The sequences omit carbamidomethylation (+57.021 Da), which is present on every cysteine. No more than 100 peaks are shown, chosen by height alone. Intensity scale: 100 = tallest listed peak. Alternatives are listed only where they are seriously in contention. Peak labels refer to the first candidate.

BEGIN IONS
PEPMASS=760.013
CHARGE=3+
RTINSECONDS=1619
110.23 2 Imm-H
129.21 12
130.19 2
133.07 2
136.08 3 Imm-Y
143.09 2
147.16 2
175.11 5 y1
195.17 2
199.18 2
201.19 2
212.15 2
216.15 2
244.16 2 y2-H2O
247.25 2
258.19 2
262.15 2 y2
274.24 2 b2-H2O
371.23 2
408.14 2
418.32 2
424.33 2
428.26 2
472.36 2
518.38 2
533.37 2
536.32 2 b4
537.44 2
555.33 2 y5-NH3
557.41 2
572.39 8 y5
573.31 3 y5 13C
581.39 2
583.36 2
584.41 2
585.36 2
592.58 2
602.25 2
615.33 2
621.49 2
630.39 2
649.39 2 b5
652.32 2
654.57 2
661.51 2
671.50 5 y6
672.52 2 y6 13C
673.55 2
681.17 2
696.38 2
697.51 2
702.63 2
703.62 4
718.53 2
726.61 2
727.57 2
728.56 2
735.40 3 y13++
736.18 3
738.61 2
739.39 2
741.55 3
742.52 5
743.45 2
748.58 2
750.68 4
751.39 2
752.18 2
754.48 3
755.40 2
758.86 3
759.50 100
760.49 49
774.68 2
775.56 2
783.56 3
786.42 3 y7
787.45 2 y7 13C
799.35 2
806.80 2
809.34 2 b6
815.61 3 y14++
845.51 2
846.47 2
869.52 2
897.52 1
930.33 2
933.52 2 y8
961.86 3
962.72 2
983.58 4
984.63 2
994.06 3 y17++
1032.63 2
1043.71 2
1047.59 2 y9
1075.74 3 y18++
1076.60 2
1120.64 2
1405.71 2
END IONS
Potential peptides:
- KYEDICPSTHNM(+15.99)DVPNVSR 99%
Mods: oxidation on M12 | Matched intensity: 16% | Bonds covered: 12 of 18 | From protein: Eukaryotic translation initiation factor 5A (A0A913YV48) | Protein's organism: Exaiptasia diaphana | Observed mass: 2277.017 Da

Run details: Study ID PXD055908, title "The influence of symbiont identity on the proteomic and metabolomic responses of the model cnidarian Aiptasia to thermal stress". The sample was obtained from Exaiptasia diaphana. Sample conditions: material: host tissue fraction (symbionts removed). Protease: trypsin. Tandem mass spectra were obtained on Orbitrap Fusion Lumos by means of HCD fragmentation. Fragments were measured at unit resolution, so match them within 0.5 m/z.